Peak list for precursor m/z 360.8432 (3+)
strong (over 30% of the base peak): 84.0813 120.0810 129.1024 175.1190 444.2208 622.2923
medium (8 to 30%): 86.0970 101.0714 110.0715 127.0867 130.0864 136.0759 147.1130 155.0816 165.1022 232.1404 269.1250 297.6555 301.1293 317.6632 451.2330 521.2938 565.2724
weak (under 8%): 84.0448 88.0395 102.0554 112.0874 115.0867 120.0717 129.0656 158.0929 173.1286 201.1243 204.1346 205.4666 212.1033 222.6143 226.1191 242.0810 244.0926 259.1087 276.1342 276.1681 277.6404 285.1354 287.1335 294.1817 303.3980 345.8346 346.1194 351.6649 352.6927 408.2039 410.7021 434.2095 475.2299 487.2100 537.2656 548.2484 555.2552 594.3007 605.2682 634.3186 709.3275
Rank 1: [+57.0215]-ADKDYHFK [55%]; else AD[+57.0215]KDYHFK [10%]
Too few site-determining ions to place the modification firmly.
Measured neutral mass: 1079.508 Da
Interpreted peaks for the first candidate:
147.1130,y(1)
294.1817,y(2)
594.3007,y(4)
297.6555,y(4)^2+
709.3275,y(5)
129.0656,b(1)
244.0926,b(2)
487.2100,b(4)
129.1024,y(1)-H2O
130.0864,y(1)-NH3
276.1681,y(2)-H2O
410.7021,y(6)-NH3^2+
101.0714,a(1)
84.0813,imm. K-NH3
88.0395,imm. D
110.0715,imm. H
120.0810,imm. F
136.0759,imm. Y

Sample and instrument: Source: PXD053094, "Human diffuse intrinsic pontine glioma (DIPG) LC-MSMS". Sample origin: Homo sapiens. Proteins were proteolysed with trypsin. Acquired on Q Exactive HF with HCD.